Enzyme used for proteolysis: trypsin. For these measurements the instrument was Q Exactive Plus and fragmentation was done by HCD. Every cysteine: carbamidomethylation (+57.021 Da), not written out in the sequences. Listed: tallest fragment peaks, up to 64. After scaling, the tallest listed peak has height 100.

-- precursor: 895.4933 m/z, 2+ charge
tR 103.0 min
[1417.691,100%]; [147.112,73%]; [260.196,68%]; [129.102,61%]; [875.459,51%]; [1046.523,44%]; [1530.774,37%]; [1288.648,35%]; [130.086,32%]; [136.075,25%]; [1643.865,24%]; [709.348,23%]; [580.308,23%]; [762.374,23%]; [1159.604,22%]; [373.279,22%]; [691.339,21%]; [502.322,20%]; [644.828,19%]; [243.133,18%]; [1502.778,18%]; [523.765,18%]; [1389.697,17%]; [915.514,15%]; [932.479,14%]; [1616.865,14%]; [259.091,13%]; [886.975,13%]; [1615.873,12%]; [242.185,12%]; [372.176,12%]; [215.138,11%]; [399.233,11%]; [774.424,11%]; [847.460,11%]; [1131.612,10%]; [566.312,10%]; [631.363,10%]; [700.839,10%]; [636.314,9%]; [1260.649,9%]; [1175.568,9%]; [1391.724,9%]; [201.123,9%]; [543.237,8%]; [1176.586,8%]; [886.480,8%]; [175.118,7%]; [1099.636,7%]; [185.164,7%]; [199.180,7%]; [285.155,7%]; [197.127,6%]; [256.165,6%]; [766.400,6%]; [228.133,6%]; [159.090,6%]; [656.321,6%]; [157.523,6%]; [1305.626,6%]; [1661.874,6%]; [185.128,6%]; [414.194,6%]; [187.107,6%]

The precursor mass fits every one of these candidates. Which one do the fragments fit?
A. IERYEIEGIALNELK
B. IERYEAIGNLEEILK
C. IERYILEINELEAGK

The peptide is IERYEAIGNLEEILK (B).

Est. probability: 90%
Peaks accounted for:
m/z 147.112: y1
m/z 260.196: y2
m/z 373.279: y3
m/z 502.322: y4
m/z 631.363: y5
m/z 915.514: y8
m/z 1099.636: y10
m/z 1391.724: y12
m/z 774.424: y13²⁺
m/z 243.133: b2
m/z 399.233: b3
m/z 691.339: b5
m/z 762.374: b6
m/z 875.459: b7
m/z 932.479: b8
m/z 1046.523: b9
m/z 523.765: b9²⁺
m/z 1159.604: b10
m/z 580.308: b10²⁺
m/z 1288.648: b11
m/z 644.828: b11²⁺
m/z 1417.691: b12
m/z 709.348: b12²⁺
m/z 1530.774: b13
m/z 1643.865: b14
m/z 129.102: y1-H2O
m/z 130.086: y1-NH3
m/z 242.185: y2-H2O
m/z 636.314: b11-NH3²⁺
m/z 700.839: b12-NH3²⁺
m/z 215.138: a2
m/z 847.460: a7
m/z 1131.612: a10
m/z 1260.649: a11
m/z 1389.697: a12
m/z 1502.778: a13
m/z 1615.873: a14
m/z 886.480: precursor-H2O²⁺
m/z 886.975: precursor-NH3²⁺
m/z 185.128: internal AI
m/z 228.133: internal NL
m/z 259.091: internal EE
m/z 285.155: internal IGN
m/z 372.176: internal LEE
m/z 414.194: internal GNLE
m/z 136.075: imm Y
m/z 1616.865: a14 iso1